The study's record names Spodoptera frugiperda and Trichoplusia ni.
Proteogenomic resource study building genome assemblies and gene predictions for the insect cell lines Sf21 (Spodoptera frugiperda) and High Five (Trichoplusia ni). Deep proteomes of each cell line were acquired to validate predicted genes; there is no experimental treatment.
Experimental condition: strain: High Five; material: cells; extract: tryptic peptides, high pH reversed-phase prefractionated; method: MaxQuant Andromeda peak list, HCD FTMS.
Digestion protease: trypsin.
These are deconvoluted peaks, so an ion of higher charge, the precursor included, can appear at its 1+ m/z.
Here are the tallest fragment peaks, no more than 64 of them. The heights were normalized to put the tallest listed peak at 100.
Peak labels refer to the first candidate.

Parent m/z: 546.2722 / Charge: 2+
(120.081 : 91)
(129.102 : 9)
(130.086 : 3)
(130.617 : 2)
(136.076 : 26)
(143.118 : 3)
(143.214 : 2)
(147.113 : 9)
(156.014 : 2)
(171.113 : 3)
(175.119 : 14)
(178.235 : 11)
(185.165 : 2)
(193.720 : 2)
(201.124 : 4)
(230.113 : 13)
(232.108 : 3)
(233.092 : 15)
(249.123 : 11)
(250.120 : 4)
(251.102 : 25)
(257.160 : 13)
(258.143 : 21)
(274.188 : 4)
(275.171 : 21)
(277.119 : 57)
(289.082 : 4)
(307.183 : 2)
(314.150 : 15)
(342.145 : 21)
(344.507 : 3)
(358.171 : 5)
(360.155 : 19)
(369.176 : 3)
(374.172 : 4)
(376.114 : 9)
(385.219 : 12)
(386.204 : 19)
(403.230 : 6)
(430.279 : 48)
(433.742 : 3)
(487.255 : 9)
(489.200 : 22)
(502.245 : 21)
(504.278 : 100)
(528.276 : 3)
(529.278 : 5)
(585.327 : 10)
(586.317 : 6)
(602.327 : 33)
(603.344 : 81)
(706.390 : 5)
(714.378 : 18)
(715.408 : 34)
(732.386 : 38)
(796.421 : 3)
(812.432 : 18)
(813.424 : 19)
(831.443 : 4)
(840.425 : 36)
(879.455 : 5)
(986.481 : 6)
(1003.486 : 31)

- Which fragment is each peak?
  147.11 → y1 +K
275.17 → y2 +Q
403.23 → y3 +Q
504.28 → y4 +T
603.34 → y5 +V
732.39 → y6 +E
879.46 → y7 +F
360.16 → b3 +(pyro)-QTF
489.20 → b4 +E
129.10 → y1-H2O
130.09 → y1-NH3
257.16 → y2-H2O
258.14 → y2-NH3
385.22 → y3-H2O
386.20 → y3-NH3
487.26 → y4-NH3
586.32 → y5-NH3
714.38 → y6-H2O
342.15 → b3-H2O
201.12 → int VT
230.11 → int TQ
249.12 → int TF
277.12 → int FE
358.17 → int TQQ
120.08 → F immonium

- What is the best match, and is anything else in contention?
  (pyro)-QTFEVTQQK
Match confidence: 99%
Next best: -